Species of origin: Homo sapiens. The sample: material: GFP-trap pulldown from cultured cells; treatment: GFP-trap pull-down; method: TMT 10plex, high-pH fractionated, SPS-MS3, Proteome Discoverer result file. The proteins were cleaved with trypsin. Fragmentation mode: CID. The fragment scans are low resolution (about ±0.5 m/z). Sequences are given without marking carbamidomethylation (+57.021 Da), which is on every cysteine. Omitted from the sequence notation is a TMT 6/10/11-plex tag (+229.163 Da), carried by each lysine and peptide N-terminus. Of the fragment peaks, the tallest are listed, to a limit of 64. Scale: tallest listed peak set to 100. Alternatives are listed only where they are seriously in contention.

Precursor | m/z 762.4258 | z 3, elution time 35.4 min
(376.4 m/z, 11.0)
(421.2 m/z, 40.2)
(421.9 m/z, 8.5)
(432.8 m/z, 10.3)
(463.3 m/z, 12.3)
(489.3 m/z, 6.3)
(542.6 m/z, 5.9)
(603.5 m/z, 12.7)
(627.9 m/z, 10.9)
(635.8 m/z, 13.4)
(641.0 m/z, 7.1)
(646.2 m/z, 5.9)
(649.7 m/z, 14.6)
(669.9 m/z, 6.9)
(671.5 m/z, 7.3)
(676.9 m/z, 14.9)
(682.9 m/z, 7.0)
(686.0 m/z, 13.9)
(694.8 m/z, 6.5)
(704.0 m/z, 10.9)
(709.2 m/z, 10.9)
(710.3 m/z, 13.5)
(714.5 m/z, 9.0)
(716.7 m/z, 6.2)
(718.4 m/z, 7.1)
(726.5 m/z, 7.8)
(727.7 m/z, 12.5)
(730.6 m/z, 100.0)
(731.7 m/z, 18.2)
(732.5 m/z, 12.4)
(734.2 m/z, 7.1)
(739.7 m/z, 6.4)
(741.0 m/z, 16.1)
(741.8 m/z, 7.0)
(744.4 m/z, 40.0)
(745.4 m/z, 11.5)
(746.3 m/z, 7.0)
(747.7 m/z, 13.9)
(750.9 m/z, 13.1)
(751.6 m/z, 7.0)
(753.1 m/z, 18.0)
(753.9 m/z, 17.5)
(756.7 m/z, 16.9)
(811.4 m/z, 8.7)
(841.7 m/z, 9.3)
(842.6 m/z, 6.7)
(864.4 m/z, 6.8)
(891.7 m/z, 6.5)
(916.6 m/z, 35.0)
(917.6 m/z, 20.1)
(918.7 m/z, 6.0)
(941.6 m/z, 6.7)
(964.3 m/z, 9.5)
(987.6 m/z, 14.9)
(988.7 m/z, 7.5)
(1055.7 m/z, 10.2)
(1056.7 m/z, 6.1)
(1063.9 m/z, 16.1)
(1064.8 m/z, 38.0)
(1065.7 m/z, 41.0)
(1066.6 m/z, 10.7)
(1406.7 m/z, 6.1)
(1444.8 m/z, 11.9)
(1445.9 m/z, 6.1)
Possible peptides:
  RRPSDENTIAPSEVQK (prob. 99%)
PTMs: only the fixed ones
Formula: C91[13C]8H167N27[15N]2O32
Precursor error: +0.6 ppm
Taxon: Homo sapiens
Observed mass: 2284.256 Da
Order taken from the database: R1-S4, E6-I9, S12-E13
Peak annotations: y1 (376.4); b5^2 (421.2); y3 (603.5); b9-H2O^2 (641.0); y10-H2O^2 or b9^2 (649.7); y4-H2O or y11-NH3^2 (714.5); b4 (726.5); b11^2 (734.2); prec-H2O^3 (756.7); b5 or b13^2 (841.7); b14^2 (891.7); y6 (916.6); y6 13C (917.6); y15-H2O^2 (941.6); y7 (987.6); y7 13C (988.7); y11 (1444.8); y11 13C (1445.9)